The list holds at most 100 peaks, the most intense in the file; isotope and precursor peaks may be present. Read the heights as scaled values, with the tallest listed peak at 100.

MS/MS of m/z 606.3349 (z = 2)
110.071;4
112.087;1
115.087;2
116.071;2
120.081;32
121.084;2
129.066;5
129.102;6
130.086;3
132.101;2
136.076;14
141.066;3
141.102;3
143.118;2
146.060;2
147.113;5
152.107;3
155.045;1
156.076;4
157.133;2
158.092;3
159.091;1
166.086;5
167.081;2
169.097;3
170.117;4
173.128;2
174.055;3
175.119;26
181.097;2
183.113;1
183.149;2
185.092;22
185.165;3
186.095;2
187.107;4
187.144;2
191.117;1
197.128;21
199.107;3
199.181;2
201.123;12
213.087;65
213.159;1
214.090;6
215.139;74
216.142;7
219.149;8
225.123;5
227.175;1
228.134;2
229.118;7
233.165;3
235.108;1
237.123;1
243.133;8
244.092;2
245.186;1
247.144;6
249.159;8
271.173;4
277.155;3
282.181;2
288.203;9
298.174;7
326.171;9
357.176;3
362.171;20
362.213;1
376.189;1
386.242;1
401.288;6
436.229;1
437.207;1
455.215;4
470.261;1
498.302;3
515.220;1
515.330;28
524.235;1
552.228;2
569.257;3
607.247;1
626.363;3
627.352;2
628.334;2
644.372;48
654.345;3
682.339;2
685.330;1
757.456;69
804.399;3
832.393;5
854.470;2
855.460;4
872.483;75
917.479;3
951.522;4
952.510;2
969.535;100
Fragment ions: 175.119 is y(1) | 288.203 is y(2) | 401.288 is y(3) | 515.330 is y(4) | 644.372 is y(5) | 757.456 is y(6) | 872.483 is y(7) | 969.535 is y(8) | 243.133 is b(2) | 455.215 is b(4) | 158.092 is y(1)-NH3 | 271.173 is y(2)-NH3 | 498.302 is y(4)-NH3 | 626.363 is y(5)-H2O | 854.470 is y(7)-H2O | 855.460 is y(7)-NH3 | 951.522 is y(8)-H2O | 952.510 is y(8)-NH3 | 225.123 is b(2)-H2O | 437.207 is b(4)-H2O | 215.139 is a(2) | 185.092 is internal-PD-CO | 199.181 is internal-LL-CO | 201.123 is internal-DI-CO | 213.087 is internal-PD | 227.175 is internal-LL | 228.134 is internal-NL | 229.118 is internal-DI | 244.092 is internal-EN | 326.171 is internal-LPD | 357.176 is internal-IEN | 470.261 is internal-IENL | 569.257 is internal-PDIEN | 682.339 is internal-PDIENL | 112.087 is immonium R-NH3 | 186.095 is internal-PD-CO M+1 | 214.090 is internal-PD M+1 | 216.142 is a(2) M+1
Possible peptides:
1. ELPDIENLLR: 0.99
Monoisotopic mass: 1210.6558 Da
Precursor mass error: -0.4 ppm
Backbone bonds with an ion: 8 of 9
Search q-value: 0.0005
Protein match: Dihydropyrimidine dehydrogenase [NADP(+)] (LOC118264031, A0A9R0EA36)
Taxon: Spodoptera frugiperda
Order not shown by the fragments: E1-L2

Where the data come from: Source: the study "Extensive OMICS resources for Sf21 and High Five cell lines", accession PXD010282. The study covers Spodoptera frugiperda and Trichoplusia ni. Sample details: strain: Sf21; material: cells; extract: tryptic peptides, high pH reversed-phase prefractionated; method: MaxQuant Andromeda peak list, HCD FTMS. The digestion used trypsin. The software merged each recognised isotope cluster into one peak at charge 1.